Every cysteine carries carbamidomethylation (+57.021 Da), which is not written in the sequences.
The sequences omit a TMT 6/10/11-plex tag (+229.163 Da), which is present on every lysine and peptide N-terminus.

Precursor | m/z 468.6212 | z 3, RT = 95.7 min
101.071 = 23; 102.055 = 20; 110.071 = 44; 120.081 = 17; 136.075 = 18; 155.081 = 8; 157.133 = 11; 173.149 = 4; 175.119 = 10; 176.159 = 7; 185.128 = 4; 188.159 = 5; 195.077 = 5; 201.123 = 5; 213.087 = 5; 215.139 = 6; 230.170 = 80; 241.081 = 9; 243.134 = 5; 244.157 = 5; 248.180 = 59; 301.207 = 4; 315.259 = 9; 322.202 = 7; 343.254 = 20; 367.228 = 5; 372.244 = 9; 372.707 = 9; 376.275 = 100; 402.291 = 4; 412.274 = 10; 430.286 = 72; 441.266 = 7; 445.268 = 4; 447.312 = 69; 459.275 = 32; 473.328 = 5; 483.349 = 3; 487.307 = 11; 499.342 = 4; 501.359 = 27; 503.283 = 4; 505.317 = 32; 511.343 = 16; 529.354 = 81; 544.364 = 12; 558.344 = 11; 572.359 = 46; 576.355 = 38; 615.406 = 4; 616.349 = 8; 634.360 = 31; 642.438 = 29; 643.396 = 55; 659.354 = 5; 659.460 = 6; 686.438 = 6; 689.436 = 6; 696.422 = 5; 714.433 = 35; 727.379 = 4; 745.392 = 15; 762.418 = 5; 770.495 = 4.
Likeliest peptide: LSVLQEEK
Confidence: 60%
Other contenders: ISVLQEEK - 35%
Precursor neutral mass: 1402.842 Da
Annotation (best match):
101.071: immonium Q
102.055: immonium E
230.170: intact tag
244.157: y2-H2O++
315.259: a1
343.254: b1
372.707: y4-H2O++
376.275: y1
402.291: a2
412.274: b2-H2O
430.286: b2
487.307: y2-H2O
501.359: a3
505.317: y2
511.343: b3-H2O
529.354: b3
616.349: y3-H2O
634.360: y3
642.438: b4
745.392: y4-NH3
762.418: y4
770.495: b5

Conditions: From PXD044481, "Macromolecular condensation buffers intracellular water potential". Sampled organism(s): Mus musculus. Primary mouse lung fibroblasts were adapted for two weeks to different temperatures and medium osmolarities to study proteome and phosphoproteome adaptation to changes in water potential. Ten samples (five conditions in duplicate) were TMT-labelled, pooled and fractionated. Sample conditions: material: primary lung fibroblasts; tmt channels: control, hypoosmotic, hyperosmotic, low temperature, high temperature (duplicates) mixed in one run. The digestion used trypsin. The spectra come from Q Exactive, and fragmentation was by HCD.